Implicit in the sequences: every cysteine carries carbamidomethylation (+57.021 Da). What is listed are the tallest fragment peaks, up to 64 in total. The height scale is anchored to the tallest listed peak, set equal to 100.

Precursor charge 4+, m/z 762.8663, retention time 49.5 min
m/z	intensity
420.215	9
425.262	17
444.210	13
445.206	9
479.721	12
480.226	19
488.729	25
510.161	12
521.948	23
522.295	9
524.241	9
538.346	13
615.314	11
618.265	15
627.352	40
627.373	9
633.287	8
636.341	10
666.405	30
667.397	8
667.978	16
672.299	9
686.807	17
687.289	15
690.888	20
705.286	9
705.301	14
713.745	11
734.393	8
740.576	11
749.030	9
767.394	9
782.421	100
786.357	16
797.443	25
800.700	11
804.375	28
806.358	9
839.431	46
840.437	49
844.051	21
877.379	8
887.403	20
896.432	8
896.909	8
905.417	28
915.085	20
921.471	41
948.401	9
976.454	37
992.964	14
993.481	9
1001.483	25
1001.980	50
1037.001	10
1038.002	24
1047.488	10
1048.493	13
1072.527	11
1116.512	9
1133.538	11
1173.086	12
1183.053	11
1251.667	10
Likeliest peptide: VPCNFSVTAACYDPSKPQTQMQLIHR
Est. probability: 70%
Other candidates: PVCNFSVTAACYDPSKPQTQMQLIHR 25%
Observed mass: 3047.436 Da
Peak annotations for the leading candidate: y3 at 425.26; int. ACYD at 510.16; y13^3+ at 521.95; y4 at 538.35; b5 at 618.27; y5 at 666.41; b6-H2O at 687.29; b6 at 705.30; y19^3+ at 749.03; y13^2+ at 782.42; b7-H2O at 786.36; y6 at 797.44; b7 at 804.38; b8-H2O at 887.40; b8 at 905.42; y15^2+ at 921.47; b9 at 976.45; y16-NH3^2+ at 992.96; y16^2+ at 1001.48; y16^2+ iso1 at 1001.98; y17^2+ at 1037.00; b10 at 1047.49; b10 iso1 at 1048.49; y18^2+ at 1072.53; y10 at 1251.67

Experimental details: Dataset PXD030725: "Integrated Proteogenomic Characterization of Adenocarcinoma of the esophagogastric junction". organism=Homo sapiens. Experimental condition: material: esophagogastric junction tissue. enzyme=trypsin. Acquisition was done on autoflex.